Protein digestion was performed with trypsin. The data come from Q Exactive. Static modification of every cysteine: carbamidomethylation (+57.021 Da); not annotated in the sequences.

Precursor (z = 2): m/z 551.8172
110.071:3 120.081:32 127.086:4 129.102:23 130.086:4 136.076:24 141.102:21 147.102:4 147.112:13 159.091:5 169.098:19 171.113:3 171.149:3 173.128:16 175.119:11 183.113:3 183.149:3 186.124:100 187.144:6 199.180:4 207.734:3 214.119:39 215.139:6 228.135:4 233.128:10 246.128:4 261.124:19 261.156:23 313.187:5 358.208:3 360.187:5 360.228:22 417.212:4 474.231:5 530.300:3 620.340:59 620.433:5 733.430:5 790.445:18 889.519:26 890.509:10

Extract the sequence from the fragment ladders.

With m/z 551.8172 and charge 2+, the precursor has a neutral mass of 1101.620 Da.

Take water plus a proton (19.018) as the start and read the y series from the C-terminus:
y1 147.112: +128.094 = K
y ion 261.156: +114.044 = tentatively N, or G + G
y ion 360.228: +99.072 = V
y ion 620.340: +260.112 = a gap (could be L/I + M(+15.99), or P + Y, in either order)
y ion 733.430: +113.090 = L/I
y ion 790.445: +57.015 = G
y ion 889.519: +99.074 = V
Interval from the last y ion to the full peptide (MH+): 213.11 = a gap (could be G + R, or N + V, in either order)

b ladder as read from the N-terminus, with a proton (1.007) as the base:
b2 214.119: +213.112 = a gap (could be G + R, or N + V, in either order)
b3 313.187: +99.068 = V

Result: [213.112 Da]VGL[260.112 Da]V[114.044 Da]K, incomplete where a mass is shown. L stands for leucine or isoleucine, which have the same mass.

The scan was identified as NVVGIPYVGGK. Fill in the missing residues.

The gap of 213.112 is NV, calculated 213.111.
The gap of 260.112 is PY, calculated 260.116.
The gap of 114.044 is GG, calculated 114.043.
The whole peptide comes to 1101.618 Da, against 1101.620 measured.

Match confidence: firm, 99%
Marked peaks:
147.112,y1
261.156,y3
360.228,y4
620.340,y6
733.430,y7
790.445,y8
889.519,y9
214.119,b2
313.187,b3
129.102,y1-H2O
130.086,y1-NH3
186.124,a2
171.113,internal GI
233.128,internal PY-CO
261.124,internal PY
417.212,internal PYVG
136.076,imm. Y